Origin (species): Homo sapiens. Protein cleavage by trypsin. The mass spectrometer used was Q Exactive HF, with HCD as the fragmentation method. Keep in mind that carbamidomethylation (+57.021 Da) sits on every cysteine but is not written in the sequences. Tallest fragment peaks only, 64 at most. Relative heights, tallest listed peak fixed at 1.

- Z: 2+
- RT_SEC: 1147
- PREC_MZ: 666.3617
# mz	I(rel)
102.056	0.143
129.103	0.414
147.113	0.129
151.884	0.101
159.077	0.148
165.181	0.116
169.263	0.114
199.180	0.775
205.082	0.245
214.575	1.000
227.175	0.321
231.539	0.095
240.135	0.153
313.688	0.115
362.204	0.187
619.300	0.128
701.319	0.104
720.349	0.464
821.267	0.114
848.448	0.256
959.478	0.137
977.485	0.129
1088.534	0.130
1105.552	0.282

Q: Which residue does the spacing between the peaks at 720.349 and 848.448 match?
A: Spacing 128.099 -> lysine (K), residue mass 128.095.

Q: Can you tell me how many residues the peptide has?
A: 11 amino acid residues.

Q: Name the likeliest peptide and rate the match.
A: LLEQKTQESQK
How sure: high, 98%
Could also be: -

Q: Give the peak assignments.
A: 147.113 = y1; 362.204 = y3; 619.300 = y5; 720.349 = y6; 848.448 = y7; 1105.552 = y9; 227.175 = b2; 129.103 = y1-H2O; 959.478 = y8-NH3; 1088.534 = y9-NH3; 199.180 = a2; 102.056 = immonium E

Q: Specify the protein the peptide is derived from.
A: BUB3-interacting and GLEBS motif-containing protein ZNF207 (ZNF207, O43670), residues 96 to 106.